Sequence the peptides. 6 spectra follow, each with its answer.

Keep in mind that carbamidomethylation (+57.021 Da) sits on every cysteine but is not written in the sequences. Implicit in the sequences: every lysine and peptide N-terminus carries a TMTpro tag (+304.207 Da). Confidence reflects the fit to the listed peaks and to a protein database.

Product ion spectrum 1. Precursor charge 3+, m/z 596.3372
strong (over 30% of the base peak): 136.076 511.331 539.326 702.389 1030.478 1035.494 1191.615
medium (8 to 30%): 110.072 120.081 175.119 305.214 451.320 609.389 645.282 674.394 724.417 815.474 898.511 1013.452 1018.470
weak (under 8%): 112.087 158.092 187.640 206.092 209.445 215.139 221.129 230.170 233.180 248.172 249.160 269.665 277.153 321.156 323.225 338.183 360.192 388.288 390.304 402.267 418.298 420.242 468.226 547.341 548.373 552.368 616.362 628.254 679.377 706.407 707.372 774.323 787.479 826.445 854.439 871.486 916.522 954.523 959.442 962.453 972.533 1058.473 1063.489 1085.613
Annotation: y1 +K at 451.320 | y2 +T at 552.368 | y3 +G at 609.389 | y4 +D at 724.417 | y5 +F at 871.486 | y6 +T at 972.533 | y7 +L at 1085.613 | b1 +P at 402.267 | b2 +H at 539.326 | b3 +Y at 702.389 | b4 +L at 815.474 | b5 +T at 916.522 | y4-H2O at 706.407 | y6-H2O at 954.523 | b5-H2O at 898.511 | a2 at 511.331 | a3 at 674.394 | a4 at 787.479 | int LT at 215.139 | int YL-CO at 249.160 | int YL at 277.153 | imm(H) at 110.072 | imm(F) at 120.081 | imm(Y) at 136.076 | whole tag at 305.214
Peptide call: PHYLTFDGTK (prob. 99%)
Share of listed intensity explained: 53%; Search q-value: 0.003

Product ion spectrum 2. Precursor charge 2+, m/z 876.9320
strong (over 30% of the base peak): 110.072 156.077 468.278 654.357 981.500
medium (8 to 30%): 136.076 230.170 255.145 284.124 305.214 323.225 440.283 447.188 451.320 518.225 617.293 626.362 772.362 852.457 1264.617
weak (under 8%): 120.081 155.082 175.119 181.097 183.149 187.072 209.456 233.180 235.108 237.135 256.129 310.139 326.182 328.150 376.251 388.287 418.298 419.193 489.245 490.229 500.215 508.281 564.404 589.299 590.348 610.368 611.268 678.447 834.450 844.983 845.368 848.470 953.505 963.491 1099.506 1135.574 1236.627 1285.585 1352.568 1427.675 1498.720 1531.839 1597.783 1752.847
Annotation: y1 +H at 156.077 | y2 +V at 255.145 | y3 +A at 326.182 | y4 +Y at 489.245 | y7 +PGE at 772.362 | y10 +PTE at 1099.506 | y11 +W at 1285.585 | b1 +Y at 468.278 | b2 +W at 654.357 | b4 +PT at 852.457 | b5 +E at 981.500 | b7 +PG at 1135.574 | b8 +E at 1264.617 | b9 +Y at 1427.675 | b10 +A at 1498.720 | b11 +V at 1597.783 | y2-H2O at 237.135 | b4-H2O at 834.450 | b5-H2O at 963.491 | a1 at 440.283 | a2 at 626.362 | a5 at 953.505 | a8 at 1236.627 | precursor at 1752.847 | int PG at 155.082 | int GE at 187.072 | int YA at 235.108 | int EPG at 284.124 | int PTE-H2O at 310.139 | int PTE at 328.150 | int PGEY at 447.188 | int PGEYA at 518.225 | int PTEPGE at 611.268 | int PGEYAV at 617.293 | imm(H) at 110.072 | imm(Y) at 136.076 | whole tag at 305.214
Peptide call: YWPTEPGEYAVH (prob. 99%)
Share of listed intensity explained: 80%; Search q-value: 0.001

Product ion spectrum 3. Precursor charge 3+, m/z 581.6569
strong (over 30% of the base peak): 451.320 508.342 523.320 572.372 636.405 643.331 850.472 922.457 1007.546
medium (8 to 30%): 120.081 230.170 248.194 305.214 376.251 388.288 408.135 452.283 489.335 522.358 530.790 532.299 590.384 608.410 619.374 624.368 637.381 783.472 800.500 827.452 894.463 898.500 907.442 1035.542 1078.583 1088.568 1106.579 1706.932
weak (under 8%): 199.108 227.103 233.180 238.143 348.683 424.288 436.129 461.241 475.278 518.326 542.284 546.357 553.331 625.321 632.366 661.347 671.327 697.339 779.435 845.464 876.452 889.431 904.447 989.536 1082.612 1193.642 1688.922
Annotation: y1 +K at 451.320 | y2 +G at 508.342 | y3 +E[+23.9581] at 661.347 | y5 +LA at 845.464 | b1 +F at 452.283 | b2 +A at 523.320 | b3 +L at 636.405 | b4 +F at 783.472 | b5 +D at 898.500 | b7 +LA at 1082.612 | y3-H2O at 643.331 | y5-H2O at 827.452 | a1 at 424.288 | a3 at 608.410 | imm(F) at 120.081 | whole tag at 305.214
Peptide call: FALFDLAEGK with an aluminium ion in place of three protons (+23.958 Da) (unlocalised) (prob. 90%)

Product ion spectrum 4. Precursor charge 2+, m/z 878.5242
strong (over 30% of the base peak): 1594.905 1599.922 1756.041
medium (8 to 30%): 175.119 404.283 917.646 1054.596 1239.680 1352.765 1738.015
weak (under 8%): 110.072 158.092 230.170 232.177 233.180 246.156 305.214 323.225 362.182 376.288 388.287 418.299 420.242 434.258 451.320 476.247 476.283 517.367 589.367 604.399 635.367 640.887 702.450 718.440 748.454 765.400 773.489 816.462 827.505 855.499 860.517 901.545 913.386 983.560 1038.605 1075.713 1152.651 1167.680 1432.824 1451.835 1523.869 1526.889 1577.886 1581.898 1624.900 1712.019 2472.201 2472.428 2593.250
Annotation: y1 +R at 175.119 | y4 +STI at 476.283 | y5 +L at 589.367 | y6 +L at 702.450 | y7 +A at 773.489 | y8 +Q at 901.545 | y9 +H at 1038.605 | y10 +N at 1152.651 | y11 +S at 1239.680 | y12 +L at 1352.765 | b1 +V at 404.283 | b2 +L at 517.367 | b3 +S at 604.399 | b4 +N at 718.440 | b5 +H at 855.499 | b6 +Q at 983.560 | b7 +A at 1054.596 | b8 +L at 1167.680 | b9(2+) +L at 640.887 | y1-NH3 at 158.092 | a1 at 376.288 | a5 at 827.505 | precursor at 1756.041 | imm(H) at 110.072 | whole tag at 305.214
Peptide call: VLSNHQALLSTIR (prob. 99%)
Share of listed intensity explained: 54%; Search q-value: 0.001

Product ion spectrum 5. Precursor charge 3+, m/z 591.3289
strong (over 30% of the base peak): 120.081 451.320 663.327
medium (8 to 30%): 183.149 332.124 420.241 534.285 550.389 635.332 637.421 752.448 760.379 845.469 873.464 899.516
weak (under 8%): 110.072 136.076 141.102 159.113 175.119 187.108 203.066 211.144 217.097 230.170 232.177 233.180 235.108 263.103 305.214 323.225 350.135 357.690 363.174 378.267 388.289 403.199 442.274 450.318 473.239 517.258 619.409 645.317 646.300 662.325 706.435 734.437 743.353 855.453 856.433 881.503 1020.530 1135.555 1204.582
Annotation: y1 +K at 451.320 | y2 +V at 550.389 | y3 +S at 637.421 | y4 +D at 752.448 | y5 +F at 899.516 | b1 +N[+0.9840] at 420.241 | b2 +N at 534.285 | b3 +E at 663.327 | b4 +P at 760.379 | b5 +I at 873.464 | b6 +F at 1020.530 | b7 +D at 1135.555 | y3-H2O at 619.409 | y4-H2O at 734.437 | y5-H2O at 881.503 | b2-NH3 at 517.258 | b3-H2O at 645.317 | b3-NH3 at 646.300 | b4-NH3 at 743.353 | b5-H2O at 855.453 | b5-NH3 at 856.433 | b8-H2O at 1204.582 | a3 at 635.332 | a5 at 845.469 | int SV-CO at 159.113 | int PI-CO at 183.149 | int SV at 187.108 | int DS at 203.066 | int PI at 211.144 | int FD-CO at 235.108 | int FD at 263.103 | int FDS-H2O at 332.124 | int FDS at 350.135 | int PIFD at 473.239 | imm(F) at 120.081 | whole tag at 305.214
Peptide call: N[+0.9840]NEPIFDSVK (prob. 95%); alternatively NN[+0.9840]EPIFDSVK (prob. 5%)
These differ only in where the modification sits.
Share of listed intensity explained: 91%; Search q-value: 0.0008

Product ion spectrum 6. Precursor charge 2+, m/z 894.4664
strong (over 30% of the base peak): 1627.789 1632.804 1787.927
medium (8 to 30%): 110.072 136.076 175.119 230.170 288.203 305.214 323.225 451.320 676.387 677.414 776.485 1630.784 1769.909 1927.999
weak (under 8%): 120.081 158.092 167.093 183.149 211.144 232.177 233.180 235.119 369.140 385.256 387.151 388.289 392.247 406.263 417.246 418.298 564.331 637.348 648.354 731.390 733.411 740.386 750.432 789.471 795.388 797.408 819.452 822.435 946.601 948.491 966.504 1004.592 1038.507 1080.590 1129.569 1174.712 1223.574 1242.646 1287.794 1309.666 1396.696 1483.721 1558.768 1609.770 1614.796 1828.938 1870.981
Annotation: y1 +R at 175.119 | y2 +L at 288.203 | y3 +E at 417.246 | y6 +YIE at 822.435 | y8 +SE at 1038.507 | y11 +SAL at 1309.666 | y12 +S at 1396.696 | b1 +S at 392.247 | b4 +SSA at 637.348 | b5 +L at 750.432 | b7 +SE at 966.504 | b8 +Y at 1129.569 | b9 +I at 1242.646 | y1-NH3 at 158.092 | b6-H2O at 819.452 | b7-H2O at 948.491 | precursor at 1787.927 | imm(Y) at 136.076 | whole tag at 305.214
Peptide call: SSSALSEYIEELR (prob. 90%)
Share of listed intensity explained: 39%; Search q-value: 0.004

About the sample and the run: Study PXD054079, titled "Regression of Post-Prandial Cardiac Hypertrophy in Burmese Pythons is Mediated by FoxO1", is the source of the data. Biological source: Python bivittatus. Protein digestion was performed with trypsin. The instrument in this experiment was Q Exactive HF-X. Processing: isotope clusters collapsed and converted to charge 1; other peaks left as measured.